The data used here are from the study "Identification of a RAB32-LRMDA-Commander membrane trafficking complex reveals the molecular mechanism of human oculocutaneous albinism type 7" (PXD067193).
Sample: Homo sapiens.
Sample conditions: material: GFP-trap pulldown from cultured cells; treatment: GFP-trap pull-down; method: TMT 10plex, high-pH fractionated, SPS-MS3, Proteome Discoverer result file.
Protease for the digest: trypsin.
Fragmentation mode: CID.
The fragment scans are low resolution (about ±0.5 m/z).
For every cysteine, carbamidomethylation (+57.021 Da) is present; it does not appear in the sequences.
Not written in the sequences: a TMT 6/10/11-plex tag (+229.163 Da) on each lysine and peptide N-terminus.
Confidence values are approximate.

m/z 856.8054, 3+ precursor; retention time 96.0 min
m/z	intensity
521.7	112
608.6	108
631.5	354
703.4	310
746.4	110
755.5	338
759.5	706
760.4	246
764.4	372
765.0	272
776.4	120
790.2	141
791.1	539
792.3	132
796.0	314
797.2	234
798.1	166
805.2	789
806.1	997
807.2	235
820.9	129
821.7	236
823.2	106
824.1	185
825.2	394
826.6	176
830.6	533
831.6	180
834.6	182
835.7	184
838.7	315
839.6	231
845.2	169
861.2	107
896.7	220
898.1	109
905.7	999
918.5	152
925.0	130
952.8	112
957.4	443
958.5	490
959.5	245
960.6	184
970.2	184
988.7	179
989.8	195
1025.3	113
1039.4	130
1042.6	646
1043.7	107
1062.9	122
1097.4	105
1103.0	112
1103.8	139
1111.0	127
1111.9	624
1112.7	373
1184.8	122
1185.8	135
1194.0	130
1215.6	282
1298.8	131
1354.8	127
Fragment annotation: y6 759.5, y7 830.6, y9 988.7, y17 2+ 806.1, b8 958.5, b10 1184.8, b12 1298.8, b15 2+ 755.5, b16 2+ 791.1, b17 2+ 834.6, b19 2+ 905.7, b21 2+ 989.8, b22 2+ 1025.3, b24 2+ 1097.4, b18-H2O 2+ 861.2, b19-H2O 2+ 896.7, y6 isotope 760.4, y7 isotope 831.6, b8 isotope 959.5
Match: ISASGPESLLGGPGGASAAPAAGSK (prob. 90%)
Precursor mass error: -0.7 ppm | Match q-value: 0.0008 | Source protein: Inner nuclear membrane protein Man1 (LEMD3, Q9Y2U8) | Order not fixed by the main ion series: I1-S8, P13-G15, P20-A21, G23-S24